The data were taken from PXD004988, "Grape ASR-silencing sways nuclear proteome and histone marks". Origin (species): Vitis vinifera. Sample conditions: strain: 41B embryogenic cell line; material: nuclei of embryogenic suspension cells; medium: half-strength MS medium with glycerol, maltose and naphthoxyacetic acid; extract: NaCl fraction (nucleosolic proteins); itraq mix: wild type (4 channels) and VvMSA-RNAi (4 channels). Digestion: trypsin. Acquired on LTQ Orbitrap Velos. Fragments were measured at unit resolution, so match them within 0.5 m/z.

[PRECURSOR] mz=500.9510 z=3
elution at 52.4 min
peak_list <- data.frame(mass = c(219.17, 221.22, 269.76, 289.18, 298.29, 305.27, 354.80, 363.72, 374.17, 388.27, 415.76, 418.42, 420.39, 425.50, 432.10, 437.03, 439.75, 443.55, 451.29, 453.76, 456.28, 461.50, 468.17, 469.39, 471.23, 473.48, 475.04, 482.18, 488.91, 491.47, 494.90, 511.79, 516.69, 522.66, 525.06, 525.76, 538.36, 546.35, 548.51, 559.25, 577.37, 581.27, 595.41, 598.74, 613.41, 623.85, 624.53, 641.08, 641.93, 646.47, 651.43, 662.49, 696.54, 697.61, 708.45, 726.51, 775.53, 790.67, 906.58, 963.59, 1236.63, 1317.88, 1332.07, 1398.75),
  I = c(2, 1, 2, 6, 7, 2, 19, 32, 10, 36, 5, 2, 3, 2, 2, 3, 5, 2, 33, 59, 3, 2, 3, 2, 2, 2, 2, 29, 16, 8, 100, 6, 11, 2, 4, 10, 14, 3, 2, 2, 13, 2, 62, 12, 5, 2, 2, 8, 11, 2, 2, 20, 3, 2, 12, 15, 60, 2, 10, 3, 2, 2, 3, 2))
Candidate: [iTRAQ8plex]-WGGGIMGSK[iTRAQ8plex] [0.99]
Modifications: an iTRAQ 8-plex tag on the N-terminus and an iTRAQ 8-plex tag on K9; Formula: C53[13C]14H109N17[15N]2O17S; Observed mass: 1499.831 Da; Order not shown by the fragments: none
Fragment ions: 494.90 is prec-H2O+++, 595.41 is y3, 775.53 is b5, 453.76 is b6++, 388.27 is b5++, 451.29 is y1, 363.72 is y4++, 482.18 is b7++, 662.49 is b4, 354.80 is y4-H2O++, 726.51 is y4, 538.36 is y2, 577.37 is a3 or y3-H2O, 708.45 is y4-H2O, 525.76 is b8++, 906.58 is b6, 491.47 is b1, 298.29 is y3++, 439.75 is y6-H2O++, 963.59 is b7, 420.39 is y5++, 473.48 is b7-H2O++, 548.51 is b2